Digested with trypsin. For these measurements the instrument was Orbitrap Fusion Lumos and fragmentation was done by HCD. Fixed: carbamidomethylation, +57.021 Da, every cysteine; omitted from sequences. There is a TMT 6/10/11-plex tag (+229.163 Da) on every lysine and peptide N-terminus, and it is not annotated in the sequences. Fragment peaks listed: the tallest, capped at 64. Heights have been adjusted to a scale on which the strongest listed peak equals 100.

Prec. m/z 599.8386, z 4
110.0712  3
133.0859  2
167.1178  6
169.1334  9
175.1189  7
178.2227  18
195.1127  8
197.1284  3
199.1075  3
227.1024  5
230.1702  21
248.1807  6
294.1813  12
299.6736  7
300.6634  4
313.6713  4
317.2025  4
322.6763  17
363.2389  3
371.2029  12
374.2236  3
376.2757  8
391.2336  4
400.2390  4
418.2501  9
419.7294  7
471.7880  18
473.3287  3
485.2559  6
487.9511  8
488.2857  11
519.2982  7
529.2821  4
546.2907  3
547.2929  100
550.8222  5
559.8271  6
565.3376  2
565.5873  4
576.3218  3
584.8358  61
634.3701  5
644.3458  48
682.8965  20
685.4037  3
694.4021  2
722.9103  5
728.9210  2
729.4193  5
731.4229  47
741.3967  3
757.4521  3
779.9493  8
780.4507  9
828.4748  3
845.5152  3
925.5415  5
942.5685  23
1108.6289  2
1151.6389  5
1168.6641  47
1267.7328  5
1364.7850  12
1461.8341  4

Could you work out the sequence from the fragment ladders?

A precursor at m/z 599.8386 with charge 4+ means a neutral mass of 2395.325 Da.

y series, C-terminal end first, starting from the mass of water plus a proton (19.018):
y1 175.1189: +156.1011 = R
y(n) 845.5152: +670.3963 = an unassigned stretch
y(n) 942.5685: +97.0533 = P
y(n) 1168.6641: +226.0956 = possibly E + P
y(n) 1267.7328: +99.0687 = V
y(n) 1364.7850: +97.0522 = P
y(n) 1461.8341: +97.0491 = P
Subtract the last y ion from the whole peptide (MH+): 934.50 = an unassigned stretch

Reading the b ions from the N-terminus, with a proton (1.007) as the start:
b1 317.2025: +316.1952 = S with the terminal +229.16
b2 418.2501: +101.0476 = T
b3 547.2929: +129.0428 = E
b4 644.3458: +97.0529 = P
b5 741.3967: +97.0509 = P

Between the cleavages of b 741.3967 and y 1461.8341, by the precursor mass: 194.11 = a gap consistent with P + P

What the steps support is STEPP<gap 194.11>PPV<gap 226.0956>P<gap 670.3963>R; they leave the rest open.

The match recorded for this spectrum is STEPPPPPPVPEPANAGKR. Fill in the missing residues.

194.11 Da is PP, whose residues add up to 194.106.
226.0956 Da is PE, whose residues add up to 226.095.
670.3963 Da is ANAGK(+229.16), whose residues add up to 670.397.
Peptide mass: 2395.327 Da (calculated).

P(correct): 99%
Annotation: 547.2929 (b3), 584.8358 (y9++), 644.3458 (b4), 1168.6641 (y9), 731.4229 (y12++), 942.5685 (y7), 230.1702 (tag ion), 682.8965 (y11++), 471.7880 (y7++), 294.1813 (int(PPV)), 1364.7850 (y11), 488.2857 (int(PPPPV)), 169.1334 (int(PV-CO)), 418.2501 (b2), 780.4507 (y13++ iso1), 779.9493 (y13++), 195.1127 (int(PP)), 487.9511 (y12+++), 175.1189 (y1), 519.2982 (a3), 167.1178 (int(PP-CO)), 634.3701 (y10++), 227.1024 (int(EP)), 722.9103 (y12-NH3++), 1267.7328 (y10), 1151.6389 (y9-NH3), 317.2025 (b1), 529.2821 (b3-H2O), 391.2336 (int(PPPV)), 1461.8341 (y12), 400.2390 (b2-H2O), 197.1284 (int(PV)), 828.4748 (y14++), 576.3218 (y9-NH3++), 757.4521 (y5-NH3), 199.1075 (int(EP-CO)), 845.5152 (y6), 741.3967 (b5)